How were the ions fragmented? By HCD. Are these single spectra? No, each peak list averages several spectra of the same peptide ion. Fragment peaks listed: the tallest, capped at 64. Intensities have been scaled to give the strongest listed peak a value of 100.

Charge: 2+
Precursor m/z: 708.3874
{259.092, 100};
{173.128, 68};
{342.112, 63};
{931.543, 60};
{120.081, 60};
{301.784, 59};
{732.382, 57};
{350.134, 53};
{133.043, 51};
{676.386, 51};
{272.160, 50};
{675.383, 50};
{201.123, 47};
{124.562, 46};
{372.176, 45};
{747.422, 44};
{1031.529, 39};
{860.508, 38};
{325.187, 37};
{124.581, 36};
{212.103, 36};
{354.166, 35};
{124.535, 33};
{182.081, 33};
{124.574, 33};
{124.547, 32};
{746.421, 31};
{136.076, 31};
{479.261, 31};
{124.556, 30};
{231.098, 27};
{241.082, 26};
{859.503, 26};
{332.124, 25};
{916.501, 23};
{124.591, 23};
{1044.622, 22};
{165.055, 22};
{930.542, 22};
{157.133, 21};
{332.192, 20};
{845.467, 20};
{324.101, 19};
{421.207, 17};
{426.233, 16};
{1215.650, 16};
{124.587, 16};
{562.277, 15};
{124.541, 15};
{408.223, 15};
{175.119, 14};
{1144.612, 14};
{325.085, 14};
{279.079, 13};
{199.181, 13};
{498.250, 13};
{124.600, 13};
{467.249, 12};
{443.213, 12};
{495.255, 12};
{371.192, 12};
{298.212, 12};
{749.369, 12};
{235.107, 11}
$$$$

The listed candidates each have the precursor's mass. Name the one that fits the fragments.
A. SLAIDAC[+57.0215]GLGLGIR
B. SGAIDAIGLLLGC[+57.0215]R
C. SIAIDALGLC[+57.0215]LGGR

Option C: SIAIDALGLC[+57.0215]LGGR.

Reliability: confident, 99%
Fragment matches: [(173.13, "a2"), (732.38, "y7"), (133.04, "C(cam) immonium"), (272.16, "b3"), (201.12, "b2"), (1031.53, "y10"), (916.50, "y9"), (845.47, "y8"), (1215.65, "y12"), (562.28, "y5"), (175.12, "y1"), (1144.61, "y11"), (371.19, "internal-AIDA"), (298.21, "internal-IAI")]